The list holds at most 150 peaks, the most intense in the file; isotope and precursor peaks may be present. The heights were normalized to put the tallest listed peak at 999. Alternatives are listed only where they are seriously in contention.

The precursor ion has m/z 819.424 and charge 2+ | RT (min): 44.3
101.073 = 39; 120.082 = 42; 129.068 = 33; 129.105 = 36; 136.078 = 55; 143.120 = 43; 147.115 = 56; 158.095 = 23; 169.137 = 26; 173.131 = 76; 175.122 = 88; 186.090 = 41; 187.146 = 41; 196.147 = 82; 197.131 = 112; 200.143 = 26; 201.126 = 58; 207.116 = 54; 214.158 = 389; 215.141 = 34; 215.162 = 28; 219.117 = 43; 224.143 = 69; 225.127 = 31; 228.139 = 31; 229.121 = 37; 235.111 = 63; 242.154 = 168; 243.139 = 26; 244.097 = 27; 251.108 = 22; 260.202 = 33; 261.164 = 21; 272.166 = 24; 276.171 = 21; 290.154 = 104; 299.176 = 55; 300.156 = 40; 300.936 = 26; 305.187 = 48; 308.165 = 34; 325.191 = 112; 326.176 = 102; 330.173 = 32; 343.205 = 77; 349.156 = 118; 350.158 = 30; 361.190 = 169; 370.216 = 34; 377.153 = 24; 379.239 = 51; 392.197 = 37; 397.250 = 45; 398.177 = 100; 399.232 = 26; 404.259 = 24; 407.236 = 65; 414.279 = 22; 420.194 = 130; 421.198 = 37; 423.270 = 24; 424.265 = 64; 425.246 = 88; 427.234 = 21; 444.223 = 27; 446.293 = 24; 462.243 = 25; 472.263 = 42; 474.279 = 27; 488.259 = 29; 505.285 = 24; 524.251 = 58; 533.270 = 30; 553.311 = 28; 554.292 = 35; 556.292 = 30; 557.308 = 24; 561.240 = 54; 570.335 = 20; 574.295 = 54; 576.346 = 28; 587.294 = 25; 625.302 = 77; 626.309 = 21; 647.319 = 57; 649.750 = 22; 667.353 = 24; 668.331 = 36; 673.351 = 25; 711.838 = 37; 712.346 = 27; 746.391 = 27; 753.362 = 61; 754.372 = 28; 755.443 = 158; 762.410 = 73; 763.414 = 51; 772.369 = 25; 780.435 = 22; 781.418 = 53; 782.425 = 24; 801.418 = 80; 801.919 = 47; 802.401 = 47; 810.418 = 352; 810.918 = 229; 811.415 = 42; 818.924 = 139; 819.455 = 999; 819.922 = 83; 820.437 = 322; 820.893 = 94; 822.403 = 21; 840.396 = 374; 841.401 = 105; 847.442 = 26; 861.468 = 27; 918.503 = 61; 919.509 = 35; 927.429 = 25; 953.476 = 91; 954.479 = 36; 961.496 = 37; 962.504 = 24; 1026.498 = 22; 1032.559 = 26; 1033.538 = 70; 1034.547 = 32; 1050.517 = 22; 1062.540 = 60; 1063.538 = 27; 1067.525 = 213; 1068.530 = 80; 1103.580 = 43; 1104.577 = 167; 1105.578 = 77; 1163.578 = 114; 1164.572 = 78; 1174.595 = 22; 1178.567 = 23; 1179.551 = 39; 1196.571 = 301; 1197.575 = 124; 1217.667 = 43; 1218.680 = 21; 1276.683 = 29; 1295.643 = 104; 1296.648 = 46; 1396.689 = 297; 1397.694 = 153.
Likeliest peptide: QITVENISQTYGER - 0.99
PTMs: none | Chemical formula: C69H112N20O26 | Explained intensity: 47% | Protein: ABC transporter ATP-binding protein (BTBSAS_140015, A0A1D2LAS6) | Species: Brochothrix thermosphacta | Residues whose order the peaks leave open: Q1-I2, G12-E13
Assignments: 101.073 a1 | 136.078 Y immonium | 158.095 y1-NH3 | 173.131 internal TV-CO | 175.122 y1 | 187.146 internal IT-CO | 197.131 internal IT-H2O | 200.143 internal NI-CO | 201.126 internal TV | 214.158 a2 | 215.141 internal IT | 215.162 a2+i | 224.143 b2-H2O | 225.127 b2-NH3 | 228.139 internal NI | 229.121 internal VE | 242.154 b2 | 244.097 internal EN | 325.191 b3-H2O | 326.176 b3-NH3 | 343.205 b3 | 361.190 y3 | 424.265 b4-H2O | 425.246 b4-NH3 | 524.251 y4 | 553.311 b5-H2O | 554.292 b5-NH3 | 625.302 y5 | 626.309 y5+i | 667.353 b6-H2O | 668.331 b6-NH3 | 746.391 y13-H2O^2 | 753.362 y6 | 754.372 y6+i | 780.435 b7-H2O | 781.418 b7-NH3 | 782.425 b7-NH3+i | 810.418 parent-H2O^2 | 810.918 parent-H2O^2+i | 811.415 parent-H2O^2+2i | 840.396 y7 | 841.401 y7+i | 953.476 y8 | 954.479 y8+i | 1067.525 y9 | 1068.530 y9+i | 1178.567 y10-H2O | 1179.551 y10-NH3 | 1196.571 y10 | 1197.575 y10+i | 1295.643 y11 | 1296.648 y11+i | 1396.689 y12 | 1397.694 y12+i

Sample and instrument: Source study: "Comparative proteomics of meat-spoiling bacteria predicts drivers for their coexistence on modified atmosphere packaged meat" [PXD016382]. Sample details: material: bacterial cells; medium: meat simulation medium; time: exponential growth phase. Cleavage enzyme: trypsin. Fragment spectra were generated by HCD and measured on Q Exactive HF-X.